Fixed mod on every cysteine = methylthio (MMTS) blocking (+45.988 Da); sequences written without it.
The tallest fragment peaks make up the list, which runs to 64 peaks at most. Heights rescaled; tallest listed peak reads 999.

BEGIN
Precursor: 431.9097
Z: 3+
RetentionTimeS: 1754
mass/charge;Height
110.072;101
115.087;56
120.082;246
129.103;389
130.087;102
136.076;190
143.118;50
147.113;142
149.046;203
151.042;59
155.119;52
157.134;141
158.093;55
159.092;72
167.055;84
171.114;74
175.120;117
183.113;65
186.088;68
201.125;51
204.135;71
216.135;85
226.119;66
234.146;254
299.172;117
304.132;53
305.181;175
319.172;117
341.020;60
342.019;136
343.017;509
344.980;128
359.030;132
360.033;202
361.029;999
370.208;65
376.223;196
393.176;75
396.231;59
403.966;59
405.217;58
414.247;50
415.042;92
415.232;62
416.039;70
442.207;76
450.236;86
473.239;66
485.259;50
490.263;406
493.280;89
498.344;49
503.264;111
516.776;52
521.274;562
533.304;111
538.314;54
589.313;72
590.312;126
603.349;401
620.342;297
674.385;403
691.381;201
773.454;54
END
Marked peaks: 147.113: y1+, 234.146: y2+, 305.181: y3+, 376.223: y4+, 490.263: y5+, 603.349: y6+, 674.385: y7+, 773.454: y8+, 216.135: b2+, 450.236: b4+, 521.274: b5+, 620.342: b6+, 691.381: b7+, 129.103: y1-H2O+, 130.087: y1-NH3+, 473.239: y5-NH3+, 503.264: b5-H2O+, 493.280: a5+, 299.172: int. ALN, 370.208: int. ALNA, 393.176: int. SSFA, 405.217: int. SFAV, 120.082: imm(F)
Sequence: KSSFAVALNAASK 99%
Elemental formula: C57H96N16O18
Calculated mass: 1292.7089 Da
Error: -1.2 ppm
Cleavages seen: 10 of 12
Taxon: Saccharomyces cerevisiae
Cleavage: one end was not made by the enzyme
Stretches of unproven order: K1-S2, S3-F4

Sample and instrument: Organism(s): Saccharomyces cerevisiae. Proteolytic enzyme: trypsin.